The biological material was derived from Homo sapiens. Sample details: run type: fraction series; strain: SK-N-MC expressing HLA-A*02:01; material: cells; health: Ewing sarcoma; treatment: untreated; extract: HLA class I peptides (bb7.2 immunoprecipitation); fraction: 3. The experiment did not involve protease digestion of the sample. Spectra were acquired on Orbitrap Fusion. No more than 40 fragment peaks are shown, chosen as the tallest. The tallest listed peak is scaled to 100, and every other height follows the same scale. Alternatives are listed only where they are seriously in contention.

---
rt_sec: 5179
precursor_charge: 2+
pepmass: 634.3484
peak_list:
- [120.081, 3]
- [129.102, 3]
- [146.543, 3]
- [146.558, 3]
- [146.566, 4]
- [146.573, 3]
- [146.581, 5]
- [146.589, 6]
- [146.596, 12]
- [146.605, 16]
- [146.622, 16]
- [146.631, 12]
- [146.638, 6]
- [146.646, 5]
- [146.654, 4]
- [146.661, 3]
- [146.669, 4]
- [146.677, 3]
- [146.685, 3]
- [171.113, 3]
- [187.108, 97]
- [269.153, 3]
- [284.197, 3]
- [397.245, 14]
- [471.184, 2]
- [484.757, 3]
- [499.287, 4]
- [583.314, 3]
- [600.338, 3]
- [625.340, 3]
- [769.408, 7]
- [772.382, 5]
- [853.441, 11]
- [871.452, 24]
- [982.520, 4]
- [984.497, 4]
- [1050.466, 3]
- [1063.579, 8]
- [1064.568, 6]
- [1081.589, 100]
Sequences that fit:
* GLLSQTGDVPLPA | confident
Mods: none; Error: +0.2 ppm; Bonds covered: 7 of 12; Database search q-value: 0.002; Source protein: Uncharacterized protein FLJ45252 (Q6ZSR9); Taxon: Homo sapiens; Precursor neutral mass: 1266.682 Da; Stretches of unproven order: G1-L2, S4-Q5, G7-D8, P10-L11, P12-A13
Peak identities: b2 171.113, y2 187.108, b3 284.197, y4 397.245, b5 499.287, b6-NH3 583.314, b6 600.338, precursor-H2O^2 625.340, y8 769.408, b8 772.382, b9-H2O 853.441, b9 871.452, y10 984.497, b11-H2O 1063.579, b11-NH3 1064.568, b11 1081.589